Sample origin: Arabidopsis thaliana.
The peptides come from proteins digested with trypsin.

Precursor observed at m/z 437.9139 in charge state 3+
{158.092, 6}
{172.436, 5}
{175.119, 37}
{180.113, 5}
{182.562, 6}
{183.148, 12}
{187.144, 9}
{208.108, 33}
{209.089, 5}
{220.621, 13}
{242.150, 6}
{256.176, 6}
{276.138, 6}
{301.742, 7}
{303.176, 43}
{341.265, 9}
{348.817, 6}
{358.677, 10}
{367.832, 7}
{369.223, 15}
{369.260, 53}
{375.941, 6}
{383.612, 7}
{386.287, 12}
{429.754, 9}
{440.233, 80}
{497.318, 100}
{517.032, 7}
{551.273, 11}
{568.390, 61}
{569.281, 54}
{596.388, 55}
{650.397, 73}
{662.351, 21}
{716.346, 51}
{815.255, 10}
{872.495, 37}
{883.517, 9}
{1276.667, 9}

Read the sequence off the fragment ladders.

The neutral mass of the precursor (m/z 437.9139, 3+) is 1310.720 Da.

The y series goes from the C-terminus, and its starting value is water plus a proton (19.018):
y1 175.119: +156.101 = R
y? 303.176: +128.057 = maybe Q, or A + G; order not shown
y? 440.233: +137.057 = H
y? 569.281: +129.048 = E
y? 716.346: +147.065 = F
Last y ion to whole peptide (MH+): 595.38 = unidentified residues

b series | from N-terminus | start H+ (1.007):
b2 256.176: +255.169 = maybe R + V; order not shown
b3 369.260: +113.084 = L/I
b4 497.318: +128.058 = Q
b5 596.388: +99.070 = V
b7 872.495: +276.107 = maybe E + F; order not shown

So far the sequence reads <255.169>LQVFEH<128.057>R, with masses in place of the unread parts. Any L could be I.

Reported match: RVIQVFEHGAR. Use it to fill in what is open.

The gap of 255.169 is RV, calculated 255.170.
The gap of 128.057 is GA, calculated 128.059.
The peptide's calculated mass is 1310.721 Da.

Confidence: confident, 99%
Ion assignments:
158.092 y1-NH3
175.119 y1
220.621 y4(2+)
242.150 internal-IQ
256.176 b2
276.138 y5-H2O(2+)
303.176 y3
341.265 a3
358.677 y6(2+)
369.260 b3
440.233 y4
497.318 b4
551.273 y5-H2O
568.390 a5
569.281 y5
596.388 b5
716.346 y6
872.495 b7